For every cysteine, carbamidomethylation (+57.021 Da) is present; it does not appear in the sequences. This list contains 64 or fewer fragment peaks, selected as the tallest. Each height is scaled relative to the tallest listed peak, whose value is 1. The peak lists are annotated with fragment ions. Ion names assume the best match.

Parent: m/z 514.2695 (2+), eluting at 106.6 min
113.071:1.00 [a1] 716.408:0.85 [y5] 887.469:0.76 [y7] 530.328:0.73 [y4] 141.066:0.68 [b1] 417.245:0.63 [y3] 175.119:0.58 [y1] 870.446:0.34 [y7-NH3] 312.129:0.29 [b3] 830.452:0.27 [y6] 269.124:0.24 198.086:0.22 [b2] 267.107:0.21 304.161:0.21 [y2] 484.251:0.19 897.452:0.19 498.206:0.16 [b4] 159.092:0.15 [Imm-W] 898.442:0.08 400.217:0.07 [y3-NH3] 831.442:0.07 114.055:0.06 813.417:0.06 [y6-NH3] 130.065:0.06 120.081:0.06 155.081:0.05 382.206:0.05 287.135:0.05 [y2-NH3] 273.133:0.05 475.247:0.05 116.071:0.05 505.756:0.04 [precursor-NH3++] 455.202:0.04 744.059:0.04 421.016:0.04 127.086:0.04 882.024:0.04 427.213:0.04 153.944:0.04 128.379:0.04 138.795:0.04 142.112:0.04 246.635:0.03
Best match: [+43.0058]-PGNWILER
Certainty: 0.99
Chemical formula: C46H70N14O13
Theoretical neutral mass: 1026.5247 Da
Mass error: -0.2 ppm
Bonds covered: 7 of 7
Measured neutral mass: 1026.524 Da
Order not shown by the fragments: none

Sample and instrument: Derived from Homo sapiens. Sample conditions: material: cultured cells; method: SILAC triplex (light, medium, heavy), Q Exactive HCD DDA; mixed cell types: embryonic stem cells, embryonic stem cell-derived MSC, bone marrow-derived MSC; extract: chromatin-bound protein fraction; fraction: 7. Proteins were subjected to digestion with trypsin. Acquired with HCD fragmentation.